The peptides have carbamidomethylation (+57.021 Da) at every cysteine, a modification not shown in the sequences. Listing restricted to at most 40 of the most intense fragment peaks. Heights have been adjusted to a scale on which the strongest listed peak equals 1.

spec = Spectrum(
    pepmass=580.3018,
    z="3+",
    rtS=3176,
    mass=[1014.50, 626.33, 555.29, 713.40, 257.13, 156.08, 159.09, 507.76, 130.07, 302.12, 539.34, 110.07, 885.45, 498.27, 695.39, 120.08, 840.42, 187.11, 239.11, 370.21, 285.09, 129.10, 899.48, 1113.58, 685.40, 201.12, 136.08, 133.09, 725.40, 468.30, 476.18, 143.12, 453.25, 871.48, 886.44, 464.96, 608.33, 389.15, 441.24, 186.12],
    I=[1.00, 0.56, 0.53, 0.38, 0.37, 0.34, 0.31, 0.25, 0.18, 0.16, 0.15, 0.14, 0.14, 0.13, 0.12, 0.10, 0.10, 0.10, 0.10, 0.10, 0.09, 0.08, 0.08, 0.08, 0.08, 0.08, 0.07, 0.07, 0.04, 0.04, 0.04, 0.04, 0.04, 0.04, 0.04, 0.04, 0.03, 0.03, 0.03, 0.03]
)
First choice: RPTLASSWDVAGGALTH
Estimated confidence: very high, 99%
Formula: C76H119N23O24 | Calculated monoisotopic mass: 1737.8798 Da | Bonds covered: 11 of 16 | Taxon: Homo sapiens | Measured neutral mass: 1737.884 Da | Residues the ladder does not order: R1-L4, G13-A14
Fragment ions: imm. H at 110.07 | y1 at 156.08 | imm. W at 159.09 | y2-H2O at 239.11 | y2 at 257.13 | internal WD at 302.12 | y3 at 370.21 | internal SWD at 389.15 | b4 at 468.30 | internal SSWD at 476.18 | y5 at 498.27 | b9++ at 507.76 | b5 at 539.34 | y6 at 555.29 | y7 at 626.33 | a7 at 685.40 | b7-H2O at 695.39 | b7 at 713.40 | y8 at 725.40 | y9 at 840.42 | a8 at 871.48 | b8 at 899.48 | b9 at 1014.50 | b10 at 1113.58

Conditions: The sample is from Homo sapiens. The technique used to fragment the peptides was HCD.